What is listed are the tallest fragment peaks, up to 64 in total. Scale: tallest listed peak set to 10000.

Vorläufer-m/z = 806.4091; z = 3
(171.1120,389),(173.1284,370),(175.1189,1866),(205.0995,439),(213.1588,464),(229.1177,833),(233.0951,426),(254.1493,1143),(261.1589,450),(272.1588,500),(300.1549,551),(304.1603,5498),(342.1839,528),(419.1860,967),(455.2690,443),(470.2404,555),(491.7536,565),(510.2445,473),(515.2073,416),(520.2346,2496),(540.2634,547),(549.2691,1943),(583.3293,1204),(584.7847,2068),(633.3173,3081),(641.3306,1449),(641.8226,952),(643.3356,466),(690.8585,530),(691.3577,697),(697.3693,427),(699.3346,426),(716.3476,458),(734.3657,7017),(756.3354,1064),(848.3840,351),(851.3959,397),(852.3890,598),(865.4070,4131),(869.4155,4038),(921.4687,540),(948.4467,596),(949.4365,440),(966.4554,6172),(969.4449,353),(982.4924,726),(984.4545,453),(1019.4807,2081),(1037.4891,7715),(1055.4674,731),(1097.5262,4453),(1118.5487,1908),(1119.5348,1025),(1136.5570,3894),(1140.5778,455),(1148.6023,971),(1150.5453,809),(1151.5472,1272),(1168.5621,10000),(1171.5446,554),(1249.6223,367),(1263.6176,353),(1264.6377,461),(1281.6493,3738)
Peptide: IPMLQNGDIDAIVATMTITDER
Match confidence: 95%
Alternative assignments: none close
Formula: C102H173N27O36S2; Explained intensity: 83%; Cleavages seen: 18 of 21; Organism: Bacillus atrophaeus; Precursor neutral mass: 2416.205 Da; Residues the ladder does not order: I1-M3, G7-D8
Assigned peaks:
(171.1120,389) internal-VA,(173.1284,370) ?,(175.1189,1866) y1+,(205.0995,439) internal-TM-CO,(213.1588,464) internal-IV,(229.1177,833) internal-DI,(233.0951,426) internal-TM,(254.1493,1143) internal-VAT-H2O,(261.1589,450) ?,(272.1588,500) internal-VAT,(300.1549,551) internal-IDA,(304.1603,5498) y2+,(342.1839,528) b3+,(419.1860,967) y3+,(455.2690,443) b4+,(470.2404,555) internal-PMLQ,(491.7536,565) ?,(510.2445,473) y9-H2O++,(515.2073,416) ?,(520.2346,2496) y4+,(540.2634,547) ?,(549.2691,1943) ?,(583.3293,1204) b5+,(584.7847,2068) ?,(633.3173,3081) y5+,(641.3306,1449) ?,(641.8226,952) ?,(643.3356,466) ?,(690.8585,530) ?,(691.3577,697) ?,(697.3693,427) b6+,(699.3346,426) ?,(716.3476,458) y6-H2O+,(734.3657,7017) y6+,(756.3354,1064) ?,(848.3840,351) y7-NH3+,(851.3959,397) ?,(852.3890,598) b8-NH3+,(865.4070,4131) y7+,(869.4155,4038) b8+,(921.4687,540) ?,(948.4467,596) y8-H2O+,(949.4365,440) y8-NH3+,(966.4554,6172) y8+,(969.4449,353) ?,(982.4924,726) b9+,(984.4545,453) ?,(1019.4807,2081) y9-H2O+,(1037.4891,7715) y9+,(1055.4674,731) ?,(1097.5262,4453) b10+,(1118.5487,1908) y10-H2O+,(1119.5348,1025) y10-NH3+,(1136.5570,3894) y10+,(1140.5778,455) ?,(1148.6023,971) ?,(1150.5453,809) b11-H2O+,(1151.5472,1272) b11-NH3+,(1168.5621,10000) b11+,(1171.5446,554) ?,(1249.6223,367) ?,(1263.6176,353) ?,(1264.6377,461) ?,(1281.6493,3738) b12+

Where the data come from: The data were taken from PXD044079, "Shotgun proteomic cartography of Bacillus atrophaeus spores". Organism: Bacillus atrophaeus ATCC 9372. Recorded for this sample: strain: ATCC 9372; material: spores; extract: SDS-PAGE single band, trypsin digest. The proteins were cleaved with trypsin. The mass spectrometer was Q Exactive HF.